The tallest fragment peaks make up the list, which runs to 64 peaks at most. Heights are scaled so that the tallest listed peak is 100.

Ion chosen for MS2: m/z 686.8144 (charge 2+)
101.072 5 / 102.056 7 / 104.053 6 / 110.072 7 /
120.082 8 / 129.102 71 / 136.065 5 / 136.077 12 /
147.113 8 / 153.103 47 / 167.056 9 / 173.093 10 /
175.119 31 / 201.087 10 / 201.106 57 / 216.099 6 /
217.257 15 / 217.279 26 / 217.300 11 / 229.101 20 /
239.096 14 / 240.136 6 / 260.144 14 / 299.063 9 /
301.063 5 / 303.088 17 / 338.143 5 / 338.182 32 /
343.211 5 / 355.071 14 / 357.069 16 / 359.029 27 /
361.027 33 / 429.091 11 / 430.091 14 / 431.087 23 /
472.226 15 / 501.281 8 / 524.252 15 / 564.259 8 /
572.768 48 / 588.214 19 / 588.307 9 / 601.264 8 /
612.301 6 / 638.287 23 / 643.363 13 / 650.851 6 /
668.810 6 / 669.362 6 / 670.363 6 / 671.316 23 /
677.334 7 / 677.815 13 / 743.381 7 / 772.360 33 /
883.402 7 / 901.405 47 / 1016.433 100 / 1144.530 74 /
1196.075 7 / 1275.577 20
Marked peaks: 175.119 (y1 +R); 338.182 (y2 +Y); 524.252 (y4 +GE); 671.316 (y5 +F); 772.360 (y6 +T); 901.405 (y7 +E); 1016.433 (y8 +D); 1144.530 (y9 +K); 572.768 (y9++); 1275.577 (y10 +M); 638.287 (y10++); 229.101 (b2 +PM); 472.226 (b4 +KD); 601.264 (b5 +E); 883.402 (y7-H2O); 564.259 (y9-NH3++); 201.106 (a2); 677.815 (prec-H2O++); 260.144 (int(MK)); 102.056 (E immonium); 104.053 (M immonium); 120.082 (F immonium); 136.077 (Y immonium)
Proposed peptide: PMKDETFGEYR (very high, 99%)
Modified residues: none
Elemental formula: C60H89N15O20S
Error: +1.0 ppm
Intensity explained: 54%
Cleavages seen: 9 of 10
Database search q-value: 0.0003
Species: Homo sapiens
Neutral mass: 1371.614 Da

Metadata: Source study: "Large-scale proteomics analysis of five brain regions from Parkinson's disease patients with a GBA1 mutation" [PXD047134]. The sample was prepared from Homo sapiens. The sample: material: brain tissue; clinical group: idiopathic Parkinson's disease. The proteins were cleaved with trypsin. Mass spectrometer Q Exactive HF, fragmentation HCD.